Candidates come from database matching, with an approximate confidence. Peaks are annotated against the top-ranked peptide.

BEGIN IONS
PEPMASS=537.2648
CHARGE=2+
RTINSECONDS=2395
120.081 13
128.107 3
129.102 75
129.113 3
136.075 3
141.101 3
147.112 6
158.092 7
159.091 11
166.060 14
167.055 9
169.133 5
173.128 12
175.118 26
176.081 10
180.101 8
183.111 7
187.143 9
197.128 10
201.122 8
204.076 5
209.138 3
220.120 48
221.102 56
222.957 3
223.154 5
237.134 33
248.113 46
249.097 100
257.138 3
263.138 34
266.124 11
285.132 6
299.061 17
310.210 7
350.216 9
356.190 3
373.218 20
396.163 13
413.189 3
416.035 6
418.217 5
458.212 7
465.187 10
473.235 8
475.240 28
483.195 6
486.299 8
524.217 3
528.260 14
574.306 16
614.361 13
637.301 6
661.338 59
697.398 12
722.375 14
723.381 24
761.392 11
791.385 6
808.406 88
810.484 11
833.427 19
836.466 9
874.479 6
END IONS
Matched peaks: 120.081 is immonium F, 129.113 is immonium R, 158.092 is y1-NH3+, 159.091 is immonium W, 175.118 is y1+, 248.113 is b2-H2O+, 249.097 is b2-NH3+, 257.138 is internal HF-CO, 266.124 is b2+, 285.132 is internal HF, 396.163 is b3-NH3+, 413.189 is b3+, 418.217 is y3+, 458.212 is y4-NH3+, 473.235 is y8++, 475.240 is y4+, 483.195 is b4-NH3+, 528.260 is precursor-H2O++, 574.306 is y5+, 661.338 is y6+, 791.385 is y7-NH3+, 808.406 is y7+
Candidate peptides:
  QHFSVGGWR (confidence 0.99)
Elemental formula: C49H68N16O12
Theoretical neutral mass: 1072.5203 Da
Mass error: -4.9 ppm
Matched intensity: 45%
Backbone bonds with an ion: 7 of 8
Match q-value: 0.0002
Neutral mass: 1072.515 Da

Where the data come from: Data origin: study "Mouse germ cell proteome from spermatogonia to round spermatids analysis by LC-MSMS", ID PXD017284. Sample from Mus musculus. Sample details: material: male germ cells; fraction: fraction 5. The protease here was trypsin. Spectra were recorded on Q Exactive HF using HCD fragmentation.